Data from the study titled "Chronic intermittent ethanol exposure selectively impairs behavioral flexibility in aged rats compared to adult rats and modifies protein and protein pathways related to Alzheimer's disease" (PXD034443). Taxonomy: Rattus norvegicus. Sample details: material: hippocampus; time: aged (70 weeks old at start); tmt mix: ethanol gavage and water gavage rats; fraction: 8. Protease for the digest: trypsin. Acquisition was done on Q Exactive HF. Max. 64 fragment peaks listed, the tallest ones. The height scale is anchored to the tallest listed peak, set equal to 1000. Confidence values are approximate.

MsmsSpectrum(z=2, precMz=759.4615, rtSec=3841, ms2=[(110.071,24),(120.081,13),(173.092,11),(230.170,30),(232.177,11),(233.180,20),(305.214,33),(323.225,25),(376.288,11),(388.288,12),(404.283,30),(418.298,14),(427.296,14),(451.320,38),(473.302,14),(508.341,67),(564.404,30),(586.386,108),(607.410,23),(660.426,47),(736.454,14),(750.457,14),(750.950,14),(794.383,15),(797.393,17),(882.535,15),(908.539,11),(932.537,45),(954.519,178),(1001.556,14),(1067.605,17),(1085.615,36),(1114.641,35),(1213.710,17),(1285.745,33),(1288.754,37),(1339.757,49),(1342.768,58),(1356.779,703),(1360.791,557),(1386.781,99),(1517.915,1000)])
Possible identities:
1. (tmtpro)-VINSVDIK(tmtpro), carrying a sodium ion in place of a proton (+21.982 Da) at an undetermined site [40%]
Precursor neutral mass: 1516.908 Da
Fragment ions: {"1517.915": "precursor", "954.519": "b6", "451.320": "y1", "1114.641": "y7", "305.214": "cleaved tag", "404.283": "b1", "564.404": "y2", "1067.605": "b7", "750.950": "precursor-NH3 2+", "1001.556": "y6", "750.457": "precursor-H2O 2+", "376.288": "a1"}